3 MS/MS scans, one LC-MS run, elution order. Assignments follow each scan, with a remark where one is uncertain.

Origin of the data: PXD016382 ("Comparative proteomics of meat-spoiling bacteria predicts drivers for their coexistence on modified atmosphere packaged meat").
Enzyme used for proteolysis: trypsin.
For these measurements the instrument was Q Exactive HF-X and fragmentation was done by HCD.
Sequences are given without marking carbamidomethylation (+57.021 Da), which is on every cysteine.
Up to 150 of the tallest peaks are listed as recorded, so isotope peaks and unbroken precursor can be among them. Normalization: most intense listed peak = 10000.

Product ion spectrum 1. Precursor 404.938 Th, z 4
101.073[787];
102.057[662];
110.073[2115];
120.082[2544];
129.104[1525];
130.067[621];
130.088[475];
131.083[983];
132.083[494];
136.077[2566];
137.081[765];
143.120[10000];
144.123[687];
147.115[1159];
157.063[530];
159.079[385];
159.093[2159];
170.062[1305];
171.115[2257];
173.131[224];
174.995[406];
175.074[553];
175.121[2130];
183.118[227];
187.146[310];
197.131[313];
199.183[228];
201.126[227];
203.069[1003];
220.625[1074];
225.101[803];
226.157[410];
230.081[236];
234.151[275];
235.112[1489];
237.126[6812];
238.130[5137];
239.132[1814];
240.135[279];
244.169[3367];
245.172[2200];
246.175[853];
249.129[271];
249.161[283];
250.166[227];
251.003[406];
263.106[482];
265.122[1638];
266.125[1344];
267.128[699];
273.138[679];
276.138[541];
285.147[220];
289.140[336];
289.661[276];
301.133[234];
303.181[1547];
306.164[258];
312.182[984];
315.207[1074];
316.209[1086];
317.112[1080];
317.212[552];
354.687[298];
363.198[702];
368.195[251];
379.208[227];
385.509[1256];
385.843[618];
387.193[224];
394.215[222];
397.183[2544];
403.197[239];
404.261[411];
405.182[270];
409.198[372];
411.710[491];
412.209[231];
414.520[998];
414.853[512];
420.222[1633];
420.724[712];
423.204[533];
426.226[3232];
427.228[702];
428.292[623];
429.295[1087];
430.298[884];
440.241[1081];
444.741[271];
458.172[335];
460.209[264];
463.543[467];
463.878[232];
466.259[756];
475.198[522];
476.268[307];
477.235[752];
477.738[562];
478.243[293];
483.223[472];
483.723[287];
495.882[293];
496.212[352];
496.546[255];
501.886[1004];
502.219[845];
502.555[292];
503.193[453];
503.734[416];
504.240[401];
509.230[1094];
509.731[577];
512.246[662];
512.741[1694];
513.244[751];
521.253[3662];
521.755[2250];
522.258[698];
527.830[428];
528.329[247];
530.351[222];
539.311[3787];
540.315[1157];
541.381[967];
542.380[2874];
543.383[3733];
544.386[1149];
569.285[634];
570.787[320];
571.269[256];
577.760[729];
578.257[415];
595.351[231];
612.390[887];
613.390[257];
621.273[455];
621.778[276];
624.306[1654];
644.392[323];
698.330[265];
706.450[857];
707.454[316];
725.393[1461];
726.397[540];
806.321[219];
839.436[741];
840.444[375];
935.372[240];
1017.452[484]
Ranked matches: unknown

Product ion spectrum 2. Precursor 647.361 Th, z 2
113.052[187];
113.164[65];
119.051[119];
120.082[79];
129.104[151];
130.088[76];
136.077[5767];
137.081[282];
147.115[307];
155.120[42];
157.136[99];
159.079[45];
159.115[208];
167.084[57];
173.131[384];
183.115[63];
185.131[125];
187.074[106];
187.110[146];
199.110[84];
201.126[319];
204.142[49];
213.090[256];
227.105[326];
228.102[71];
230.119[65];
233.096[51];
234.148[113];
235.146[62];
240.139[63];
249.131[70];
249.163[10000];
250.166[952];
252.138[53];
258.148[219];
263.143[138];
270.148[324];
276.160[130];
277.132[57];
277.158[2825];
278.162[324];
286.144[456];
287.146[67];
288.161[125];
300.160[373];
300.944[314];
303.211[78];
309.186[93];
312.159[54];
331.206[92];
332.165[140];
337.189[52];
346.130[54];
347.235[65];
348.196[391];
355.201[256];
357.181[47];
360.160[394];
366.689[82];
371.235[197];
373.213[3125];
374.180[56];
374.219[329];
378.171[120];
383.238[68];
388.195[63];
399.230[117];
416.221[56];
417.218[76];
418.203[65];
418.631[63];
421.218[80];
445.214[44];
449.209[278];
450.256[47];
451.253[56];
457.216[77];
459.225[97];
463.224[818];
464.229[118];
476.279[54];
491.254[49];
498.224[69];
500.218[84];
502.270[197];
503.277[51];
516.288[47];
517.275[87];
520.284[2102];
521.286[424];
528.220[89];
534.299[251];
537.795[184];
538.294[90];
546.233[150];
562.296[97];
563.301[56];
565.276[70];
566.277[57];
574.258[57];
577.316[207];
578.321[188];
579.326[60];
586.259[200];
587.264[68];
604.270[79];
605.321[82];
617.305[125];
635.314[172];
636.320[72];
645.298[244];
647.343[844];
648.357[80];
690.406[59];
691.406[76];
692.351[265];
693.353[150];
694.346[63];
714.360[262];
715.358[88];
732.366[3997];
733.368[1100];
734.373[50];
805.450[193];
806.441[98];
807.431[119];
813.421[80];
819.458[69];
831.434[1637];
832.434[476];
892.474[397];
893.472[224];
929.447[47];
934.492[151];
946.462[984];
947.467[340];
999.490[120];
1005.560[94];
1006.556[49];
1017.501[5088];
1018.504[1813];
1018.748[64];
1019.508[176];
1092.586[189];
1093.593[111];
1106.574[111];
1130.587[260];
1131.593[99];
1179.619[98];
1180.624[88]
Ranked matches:
1. LSSLSISEELSK with an M+1 precursor (confidence 85%)
Matched peaks: 147.115 [y1+], 234.148 [y2+], 347.235 [y3+], 476.279 [y4+], 605.321 [y5+], 692.351 [y6+], 805.450 [y7+], 892.474 [y8+], 1005.560 [y9+], 1092.586 [y10+], 1179.619 [y11+], 201.126 [b2+], 288.161 [b3+], 129.104 [y1-H2O+], 130.088 [y1-NH3+], 537.795 [y10-H2O++], 183.115 [b2-H2O+], 270.148 [b3-H2O+], 383.238 [b4-H2O+], 173.131 [a2+], 538.294 [y10-H2O++ isotope], 693.353 [y6+ isotope], 893.472 [y8+ isotope], 1006.556 [y9+ isotope], 1093.593 [y10+ isotope], 1180.624 [y11+ isotope]

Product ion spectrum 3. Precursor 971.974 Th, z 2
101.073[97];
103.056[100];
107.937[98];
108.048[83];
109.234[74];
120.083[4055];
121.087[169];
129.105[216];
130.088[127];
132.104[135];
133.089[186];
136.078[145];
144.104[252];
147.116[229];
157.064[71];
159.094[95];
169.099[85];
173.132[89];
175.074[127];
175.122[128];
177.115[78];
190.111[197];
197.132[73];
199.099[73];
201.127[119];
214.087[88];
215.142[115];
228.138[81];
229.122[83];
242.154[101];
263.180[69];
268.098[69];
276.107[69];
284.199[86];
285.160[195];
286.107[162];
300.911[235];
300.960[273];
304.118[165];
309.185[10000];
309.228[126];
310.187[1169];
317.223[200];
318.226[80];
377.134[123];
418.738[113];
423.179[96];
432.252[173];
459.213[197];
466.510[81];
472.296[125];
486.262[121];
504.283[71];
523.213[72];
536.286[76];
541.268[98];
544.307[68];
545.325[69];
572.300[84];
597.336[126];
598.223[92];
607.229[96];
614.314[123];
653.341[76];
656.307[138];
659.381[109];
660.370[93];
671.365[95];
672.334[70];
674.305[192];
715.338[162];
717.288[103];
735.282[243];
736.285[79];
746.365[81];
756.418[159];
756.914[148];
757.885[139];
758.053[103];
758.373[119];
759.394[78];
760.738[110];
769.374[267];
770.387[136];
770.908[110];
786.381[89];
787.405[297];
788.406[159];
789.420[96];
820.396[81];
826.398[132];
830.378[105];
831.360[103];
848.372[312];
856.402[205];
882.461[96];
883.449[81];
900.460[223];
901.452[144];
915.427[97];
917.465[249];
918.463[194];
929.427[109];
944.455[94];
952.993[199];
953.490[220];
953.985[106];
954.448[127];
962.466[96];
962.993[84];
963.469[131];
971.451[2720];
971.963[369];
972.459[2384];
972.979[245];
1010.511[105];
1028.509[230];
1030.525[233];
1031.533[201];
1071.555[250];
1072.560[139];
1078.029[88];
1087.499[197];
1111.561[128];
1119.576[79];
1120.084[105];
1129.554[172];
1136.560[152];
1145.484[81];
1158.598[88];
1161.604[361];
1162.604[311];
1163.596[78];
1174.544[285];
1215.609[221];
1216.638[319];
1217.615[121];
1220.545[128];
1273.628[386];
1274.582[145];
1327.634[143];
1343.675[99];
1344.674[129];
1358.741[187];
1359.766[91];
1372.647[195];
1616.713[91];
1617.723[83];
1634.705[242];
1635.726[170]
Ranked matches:
1. SSEFM[Oxidation]QGQ[Deamidated]LEENLDGLK with an M+1 precursor (confidence 50%)
2. SSEFM[Oxidation]QGQLEENLDGLK with an M+2 precursor (confidence 20%)
The extra dalton could be deamidation or an isotope peak.
Matched peaks (top candidate): 147.116 [y1+], 317.223 [y3+], 432.252 [y4+], 659.381 [y6+], 917.465 [y8+], 1216.638 [y11+], 1344.674 [y12+], 746.365 [y13++], 175.074 [b2+], 304.118 [b3+], 598.223 [b5+], 129.105 [y1-H2O+], 130.088 [y1-NH3+], 157.064 [b2-H2O+], 286.107 [b3-H2O+], 971.451 [prec++], 101.073 [imm. Q], 120.083 [imm. F], 121.087 [imm. F isotope], 318.226 [y3+ isotope], 918.463 [y8+ isotope]